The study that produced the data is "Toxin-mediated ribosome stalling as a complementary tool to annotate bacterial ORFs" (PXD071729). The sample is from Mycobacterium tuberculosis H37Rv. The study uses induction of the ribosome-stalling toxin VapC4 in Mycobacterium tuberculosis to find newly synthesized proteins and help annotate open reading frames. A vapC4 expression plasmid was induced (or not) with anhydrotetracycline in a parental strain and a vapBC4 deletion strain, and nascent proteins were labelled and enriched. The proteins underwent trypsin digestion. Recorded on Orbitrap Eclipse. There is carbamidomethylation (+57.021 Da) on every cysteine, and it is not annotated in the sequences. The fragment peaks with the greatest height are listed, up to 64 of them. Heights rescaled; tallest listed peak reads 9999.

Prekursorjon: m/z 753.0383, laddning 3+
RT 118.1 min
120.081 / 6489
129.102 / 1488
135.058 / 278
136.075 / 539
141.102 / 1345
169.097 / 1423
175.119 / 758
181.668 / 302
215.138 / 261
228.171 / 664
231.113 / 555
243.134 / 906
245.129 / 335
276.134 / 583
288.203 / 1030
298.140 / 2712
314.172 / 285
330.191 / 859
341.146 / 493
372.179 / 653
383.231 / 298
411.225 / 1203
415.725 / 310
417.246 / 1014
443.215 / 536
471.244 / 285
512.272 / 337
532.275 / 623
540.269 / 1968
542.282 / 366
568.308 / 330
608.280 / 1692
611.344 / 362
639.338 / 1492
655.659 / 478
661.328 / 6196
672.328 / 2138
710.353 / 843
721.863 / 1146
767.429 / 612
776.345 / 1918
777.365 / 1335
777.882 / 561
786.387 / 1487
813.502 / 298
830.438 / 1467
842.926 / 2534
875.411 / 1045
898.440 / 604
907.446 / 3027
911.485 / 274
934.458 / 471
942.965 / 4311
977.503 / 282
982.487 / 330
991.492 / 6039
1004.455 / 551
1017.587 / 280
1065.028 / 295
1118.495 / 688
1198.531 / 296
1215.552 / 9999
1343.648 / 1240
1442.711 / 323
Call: GAFPAELEVKPNEVDEDELR (99%)
Mods: none
Molecular formula: C98H153N25O36
Calculated mass: 2256.0910 Da
Mass error: +0.9 ppm
Bond coverage: 17 of 19
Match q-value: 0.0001
Source protein: 2-heptyl-1-hydroxyquinolin-4(1H)-one methyltransferase (Rv3699, O69667)
Position in protein: 155-174
Taxon: Mycobacterium tuberculosis
Observed mass: 2256.093 Da
Ions assigned:
mz,ion
120.081,imm(F)
141.102,internal PA-28
169.097,internal PA
175.119,y1
215.138,internal EL-28
228.171,internal VK
243.134,internal EL
245.129,internal FP
276.134,b3
288.203,y2
298.140,internal PAE
314.172,internal AEL
341.146,internal PNE
372.179,internal ELE
411.225,internal PAEL
417.246,y3
443.215,internal AELE
471.244,internal ELEV
532.275,y4
540.269,internal PAELE
608.280,y10^2+
639.338,internal PAELEV
661.328,y17^3+
672.328,y11^2+
710.353,y18^3+
721.863,y12^2+
776.345,y6
786.387,y13^2+
842.926,y14^2+
875.411,y7
898.440,y15-18^2+
907.446,y15^2+
934.458,y16-17^2+
942.965,y16^2+
982.487,y17-18^2+
991.492,y17^2+
1004.455,y8
1065.028,y18^2+
1118.495,y9
1198.531,y10-17
1215.552,y10
1343.648,y11
1442.711,y12